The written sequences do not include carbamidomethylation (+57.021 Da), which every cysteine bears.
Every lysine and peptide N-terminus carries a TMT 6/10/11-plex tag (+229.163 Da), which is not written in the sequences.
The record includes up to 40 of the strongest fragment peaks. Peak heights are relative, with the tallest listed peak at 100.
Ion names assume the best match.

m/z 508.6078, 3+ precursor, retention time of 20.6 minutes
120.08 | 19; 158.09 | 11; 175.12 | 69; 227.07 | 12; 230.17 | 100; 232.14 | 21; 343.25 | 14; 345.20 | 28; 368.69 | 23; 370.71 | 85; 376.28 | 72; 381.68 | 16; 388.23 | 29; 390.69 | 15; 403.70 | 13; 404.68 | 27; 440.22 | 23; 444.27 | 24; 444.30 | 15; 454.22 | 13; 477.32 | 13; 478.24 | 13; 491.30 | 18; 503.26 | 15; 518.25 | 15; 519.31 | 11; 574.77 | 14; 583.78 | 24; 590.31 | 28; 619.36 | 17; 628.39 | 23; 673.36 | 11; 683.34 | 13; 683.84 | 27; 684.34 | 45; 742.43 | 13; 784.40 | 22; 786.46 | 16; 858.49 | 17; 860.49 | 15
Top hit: no peptide assigned

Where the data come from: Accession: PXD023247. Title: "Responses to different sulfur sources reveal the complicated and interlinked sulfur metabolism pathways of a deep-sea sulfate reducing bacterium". The sample was taken from Oceanidesulfovibrio marinus. Experimental condition: run type: fraction series; strain: CS1; material: cells. The enzyme used for digestion was trypsin. Precursors were fragmented using HCD; instrument: Q Exactive Plus.